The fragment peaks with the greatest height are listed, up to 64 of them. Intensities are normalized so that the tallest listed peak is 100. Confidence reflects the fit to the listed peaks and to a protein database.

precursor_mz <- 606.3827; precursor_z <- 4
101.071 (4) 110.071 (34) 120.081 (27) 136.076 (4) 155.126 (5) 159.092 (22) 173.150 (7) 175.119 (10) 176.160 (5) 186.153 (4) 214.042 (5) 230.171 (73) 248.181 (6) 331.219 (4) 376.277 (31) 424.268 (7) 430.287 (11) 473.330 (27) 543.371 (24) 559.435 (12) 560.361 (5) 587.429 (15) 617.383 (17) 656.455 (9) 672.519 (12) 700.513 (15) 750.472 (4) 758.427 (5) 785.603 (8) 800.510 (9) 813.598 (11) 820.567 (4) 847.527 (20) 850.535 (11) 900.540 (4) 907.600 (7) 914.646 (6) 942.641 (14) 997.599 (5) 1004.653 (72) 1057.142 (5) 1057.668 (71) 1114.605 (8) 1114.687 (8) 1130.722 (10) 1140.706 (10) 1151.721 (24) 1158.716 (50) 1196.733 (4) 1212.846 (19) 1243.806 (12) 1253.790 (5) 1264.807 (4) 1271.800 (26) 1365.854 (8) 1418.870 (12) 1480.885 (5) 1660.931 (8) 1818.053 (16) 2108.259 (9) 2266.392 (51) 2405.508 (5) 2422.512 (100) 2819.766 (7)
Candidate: [+229.1629]-K[+229.1629]LLEDTLFPSSK[+229.1629]K[+229.1629] - 99%
Mods: a TMT 6/10/11-plex tag on the N-terminus, a TMT 6/10/11-plex tag on K1, a TMT 6/10/11-plex tag on K12 and a TMT 6/10/11-plex tag on K13
Precursor mass error: -0.1 ppm
Matched intensity: 61%
Backbone bonds with an ion: 11 of 12
Protein: Chromosome alignment-maintaining phosphoprotein 1 (CHAMP1, Q96JM3)
Position in protein: 606-618
Species: Homo sapiens
Measured neutral mass: 2421.502 Da
Fragment annotation:
101.071 (4)[unassigned] 110.071 (34)[unassigned] 120.081 (27)[imm. F] 136.076 (4)[unassigned] 155.126 (5)[unassigned] 159.092 (22)[unassigned] 173.150 (7)[unassigned] 175.119 (10)[unassigned] 176.160 (5)[unassigned] 186.153 (4)[unassigned] 214.042 (5)[unassigned] 230.171 (73)[whole tag] 248.181 (6)[unassigned] 331.219 (4)[unassigned] 376.277 (31)[y(1)] 424.268 (7)[unassigned] 430.287 (11)[unassigned] 473.330 (27)[unassigned] 543.371 (24)[unassigned] 559.435 (12)[a(1)] 560.361 (5)[unassigned] 587.429 (15)[b(1)] 617.383 (17)[unassigned] 656.455 (9)[unassigned] 672.519 (12)[a(2)] 700.513 (15)[b(2)] 750.472 (4)[unassigned] 758.427 (5)[unassigned] 785.603 (8)[a(3)] 800.510 (9)[unassigned] 813.598 (11)[b(3)] 820.567 (4)[y(3)] 847.527 (20)[unassigned] 850.535 (11)[unassigned] 900.540 (4)[unassigned] 907.600 (7)[y(4)] 914.646 (6)[a(4)] 942.641 (14)[b(4)] 997.599 (5)[unassigned] 1004.653 (72)[y(5)] 1057.142 (5)[unassigned] 1057.668 (71)[b(5)] 1114.605 (8)[unassigned] 1114.687 (8)[unassigned] 1130.722 (10)[a(6)] 1140.706 (10)[b(6)-H2O] 1151.721 (24)[y(6)] 1158.716 (50)[b(6)] 1196.733 (4)[unassigned] 1212.846 (19)[unassigned] 1243.806 (12)[a(7)] 1253.790 (5)[b(7)-H2O] 1264.807 (4)[y(7)] 1271.800 (26)[b(7)] 1365.854 (8)[y(8)] 1418.870 (12)[b(8)] 1480.885 (5)[y(9)] 1660.931 (8)[unassigned] 1818.053 (16)[unassigned] 2108.259 (9)[unassigned] 2266.392 (51)[unassigned] 2405.508 (5)[unassigned] 2422.512 (100)[precursor] 2819.766 (7)[unassigned]

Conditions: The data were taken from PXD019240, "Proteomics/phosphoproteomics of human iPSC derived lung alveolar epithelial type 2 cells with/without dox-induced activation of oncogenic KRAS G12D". Derived from Homo sapiens. Conditions of this sample: strain: iPSC line with NKX2-1 GFP and SFTPC tdTomato reporters; material: iPSC-derived alveolar epithelial type 2 cells; genotype: doxycycline-inducible KRAS G12D in AAVS1; extract: whole proteome; tmt mix: doxycycline vs vehicle. The peptides come from proteins digested with trypsin. The data come from Q Exactive HF-X. These are deconvoluted peaks, so an ion of higher charge, the precursor included, can appear at its 1+ m/z.